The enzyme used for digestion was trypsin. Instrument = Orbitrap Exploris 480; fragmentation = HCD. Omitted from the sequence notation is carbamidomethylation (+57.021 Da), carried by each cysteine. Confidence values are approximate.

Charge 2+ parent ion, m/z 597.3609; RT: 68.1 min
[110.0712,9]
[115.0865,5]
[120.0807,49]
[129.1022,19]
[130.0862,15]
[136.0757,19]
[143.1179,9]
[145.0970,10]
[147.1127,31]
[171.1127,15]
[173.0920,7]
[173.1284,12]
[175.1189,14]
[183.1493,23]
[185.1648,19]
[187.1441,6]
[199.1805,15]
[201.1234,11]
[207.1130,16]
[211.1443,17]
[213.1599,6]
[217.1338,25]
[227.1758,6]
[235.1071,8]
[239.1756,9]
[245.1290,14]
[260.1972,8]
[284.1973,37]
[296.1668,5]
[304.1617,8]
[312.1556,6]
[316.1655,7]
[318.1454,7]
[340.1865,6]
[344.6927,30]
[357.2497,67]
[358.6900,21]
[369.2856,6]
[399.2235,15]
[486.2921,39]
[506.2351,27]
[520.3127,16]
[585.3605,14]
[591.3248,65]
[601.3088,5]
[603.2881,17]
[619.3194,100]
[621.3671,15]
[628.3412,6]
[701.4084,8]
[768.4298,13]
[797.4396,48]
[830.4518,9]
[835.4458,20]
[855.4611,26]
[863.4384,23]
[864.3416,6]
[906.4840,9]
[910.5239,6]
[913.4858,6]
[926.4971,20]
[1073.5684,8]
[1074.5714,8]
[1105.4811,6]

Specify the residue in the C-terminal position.
Lysine, written K.

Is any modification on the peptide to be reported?
No, nothing to report.

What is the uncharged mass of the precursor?
Mass (neutral) 1192.707 Da, computed as (m/z − 1.00728) × 2.

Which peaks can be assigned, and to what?
y1-H2O	129.1022
y1-NH3	130.0862
a2	143.1179
y1	147.1127
b2	171.1127
b3	284.1973
int PDV	312.1556
int PLE	340.1865
y7^2	399.2235
y4	486.2921
y5	585.3605
y7	797.4396
y8	910.5239

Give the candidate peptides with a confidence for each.
IGLLPDVPLEK 0.98
Further peaks fit a co-eluting peptide: ERYGIPFASFTYPIK (3+), giving y2 260.1972, y3 357.2497, b4 506.2351, y4 520.3127, b5 619.3194, y6 768.4298, y7 855.4611, b7 863.4384, y8 926.4971, y9 1073.5684